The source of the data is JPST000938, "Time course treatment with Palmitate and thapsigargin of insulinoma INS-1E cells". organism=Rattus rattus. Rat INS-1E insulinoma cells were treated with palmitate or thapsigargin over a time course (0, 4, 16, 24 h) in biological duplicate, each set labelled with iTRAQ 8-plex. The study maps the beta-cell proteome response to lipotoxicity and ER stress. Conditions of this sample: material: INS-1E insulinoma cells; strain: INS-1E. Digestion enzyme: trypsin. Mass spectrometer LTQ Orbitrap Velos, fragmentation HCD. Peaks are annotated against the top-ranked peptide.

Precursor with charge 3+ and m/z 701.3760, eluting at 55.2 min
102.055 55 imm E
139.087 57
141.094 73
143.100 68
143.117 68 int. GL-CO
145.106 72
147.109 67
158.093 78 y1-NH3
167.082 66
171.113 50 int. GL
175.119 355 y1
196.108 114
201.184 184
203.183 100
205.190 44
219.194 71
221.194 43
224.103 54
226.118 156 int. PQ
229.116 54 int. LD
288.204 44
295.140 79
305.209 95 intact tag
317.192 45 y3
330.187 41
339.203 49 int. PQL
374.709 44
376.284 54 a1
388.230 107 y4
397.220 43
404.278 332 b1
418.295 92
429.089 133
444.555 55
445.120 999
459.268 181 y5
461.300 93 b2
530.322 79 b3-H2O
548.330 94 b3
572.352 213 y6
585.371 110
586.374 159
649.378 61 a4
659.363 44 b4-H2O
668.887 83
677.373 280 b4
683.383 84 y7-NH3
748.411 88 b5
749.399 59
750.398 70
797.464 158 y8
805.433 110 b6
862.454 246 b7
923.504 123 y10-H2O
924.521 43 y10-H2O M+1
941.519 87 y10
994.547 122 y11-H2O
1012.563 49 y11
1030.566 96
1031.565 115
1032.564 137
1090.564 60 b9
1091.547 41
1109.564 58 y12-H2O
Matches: {"(itraq8)-VGSEAGGLDAGSPQLAAAAR": "99%"}
Modifications: an iTRAQ 8-plex tag on the N-terminus | Formula: C81[13C]7H148N27[15N]O31 | Explained intensity: 52% | Cleavages seen: 15 of 19 | Source protein: Peptide chain release factor 1-like, mitochondrial (Mtrf1l, Q4V7E5) | Location: 43-62 | Precursor neutral mass: 2101.106 Da